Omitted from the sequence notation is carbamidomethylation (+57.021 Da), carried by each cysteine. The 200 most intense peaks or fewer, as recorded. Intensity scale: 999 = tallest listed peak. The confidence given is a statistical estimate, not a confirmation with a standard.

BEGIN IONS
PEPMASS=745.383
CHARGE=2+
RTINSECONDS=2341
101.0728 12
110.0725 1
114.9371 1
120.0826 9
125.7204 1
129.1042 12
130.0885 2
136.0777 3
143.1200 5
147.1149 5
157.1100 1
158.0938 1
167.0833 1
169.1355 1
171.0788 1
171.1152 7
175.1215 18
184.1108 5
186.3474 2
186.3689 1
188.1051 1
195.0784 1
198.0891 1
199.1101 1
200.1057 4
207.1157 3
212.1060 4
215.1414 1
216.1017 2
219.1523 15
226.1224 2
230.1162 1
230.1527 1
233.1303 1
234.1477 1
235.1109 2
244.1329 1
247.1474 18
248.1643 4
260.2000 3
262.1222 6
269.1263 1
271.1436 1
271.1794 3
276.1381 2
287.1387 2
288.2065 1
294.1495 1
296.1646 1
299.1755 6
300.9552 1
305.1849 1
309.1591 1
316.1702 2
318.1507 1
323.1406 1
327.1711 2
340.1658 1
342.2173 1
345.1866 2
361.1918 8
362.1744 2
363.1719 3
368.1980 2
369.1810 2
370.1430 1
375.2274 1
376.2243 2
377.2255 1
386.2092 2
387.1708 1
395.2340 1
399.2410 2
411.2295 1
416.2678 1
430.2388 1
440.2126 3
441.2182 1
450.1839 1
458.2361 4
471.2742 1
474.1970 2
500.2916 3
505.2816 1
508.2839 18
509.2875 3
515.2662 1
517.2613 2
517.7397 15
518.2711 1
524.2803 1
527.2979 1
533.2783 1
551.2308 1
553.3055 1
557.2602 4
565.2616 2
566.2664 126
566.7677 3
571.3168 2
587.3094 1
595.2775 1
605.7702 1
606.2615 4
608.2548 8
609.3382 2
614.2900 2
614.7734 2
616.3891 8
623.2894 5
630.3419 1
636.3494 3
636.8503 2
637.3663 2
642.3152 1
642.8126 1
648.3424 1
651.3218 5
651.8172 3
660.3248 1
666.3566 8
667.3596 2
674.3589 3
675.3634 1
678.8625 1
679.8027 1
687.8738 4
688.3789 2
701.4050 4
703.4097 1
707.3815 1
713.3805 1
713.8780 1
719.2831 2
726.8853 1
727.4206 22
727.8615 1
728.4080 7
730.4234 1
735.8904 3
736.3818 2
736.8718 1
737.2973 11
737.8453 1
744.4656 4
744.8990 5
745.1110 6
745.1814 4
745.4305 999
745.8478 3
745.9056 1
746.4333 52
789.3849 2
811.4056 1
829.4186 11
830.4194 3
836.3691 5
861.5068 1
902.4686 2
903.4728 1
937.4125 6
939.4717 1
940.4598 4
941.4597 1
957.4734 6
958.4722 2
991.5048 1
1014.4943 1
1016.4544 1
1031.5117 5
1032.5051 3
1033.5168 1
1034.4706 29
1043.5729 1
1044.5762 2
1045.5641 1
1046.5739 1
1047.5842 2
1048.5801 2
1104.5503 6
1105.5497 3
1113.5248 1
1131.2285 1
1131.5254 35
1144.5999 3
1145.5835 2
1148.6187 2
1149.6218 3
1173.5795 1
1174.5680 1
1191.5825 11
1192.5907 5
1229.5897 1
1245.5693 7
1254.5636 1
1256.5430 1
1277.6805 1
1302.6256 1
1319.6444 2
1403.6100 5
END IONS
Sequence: VAQSFQYGTPYTK
Posterior probability: 99%
Modified residues: none; Bond coverage: 11 of 12; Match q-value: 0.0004; Taxon: Carnobacterium divergens; Measured neutral mass: 1488.751 Da; Order not fixed by the main ion series: V1-A2
Peak annotations:
  101.0728 imm Q
  120.0826 imm F
  129.1042 y1-18
  130.0885 y1-17
  136.0777 imm Y
  143.1200 a2
  147.1149 y1
  171.1152 b2
  230.1527 y2-18
  248.1643 y2
  271.1794 a3
  299.1755 b3
  368.1980 b4-18
  369.1810 b4-17
  386.2092 b4
  411.2295 y3
  505.2816 a5
  508.2839 y4
  509.2875 y4 isotope
  515.2662 b5-18
  533.2783 b5
  609.3382 y5
  648.3424 y6-18
  651.3218 y11-18^2
  660.3248 y11^2
  666.3566 y6
  667.3596 y6 isotope
  736.3818 p-18^2
  736.8718 p-17^2
  811.4056 y7-18
  829.4186 y7
  830.4194 y7 isotope
  939.4717 y8-18
  940.4598 y8-17
  941.4597 y8-17 isotope
  957.4734 y8
  958.4722 y8 isotope
  1104.5503 y9
  1105.5497 y9 isotope
  1173.5795 y10-18
  1174.5680 y10-17
  1191.5825 y10
  1192.5907 y10 isotope
  1302.6256 y11-17
  1319.6444 y11
Likely co-fragmented peptide: VFNPPTVEGTCDR (2+, m/z 746.36): y1 175.1215, b2 247.1474, b3 361.1918, y3 450.1839, y4 551.2308, y5 608.2548, y6 737.2973, y7 836.3691, y8 937.4125, y9 1034.4706, y10 1131.5254, y11 1245.5693

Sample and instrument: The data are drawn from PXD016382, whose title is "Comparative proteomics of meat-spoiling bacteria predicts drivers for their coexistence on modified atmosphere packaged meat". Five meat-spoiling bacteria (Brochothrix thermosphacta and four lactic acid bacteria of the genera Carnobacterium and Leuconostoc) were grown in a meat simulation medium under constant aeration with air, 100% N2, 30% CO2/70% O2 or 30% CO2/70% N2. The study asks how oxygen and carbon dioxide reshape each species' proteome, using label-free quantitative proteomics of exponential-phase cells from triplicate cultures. Experimental condition: material: bacterial cells; medium: meat simulation medium; time: exponential growth phase. The digesting enzyme was trypsin. Measured on Q Exactive HF-X (HCD).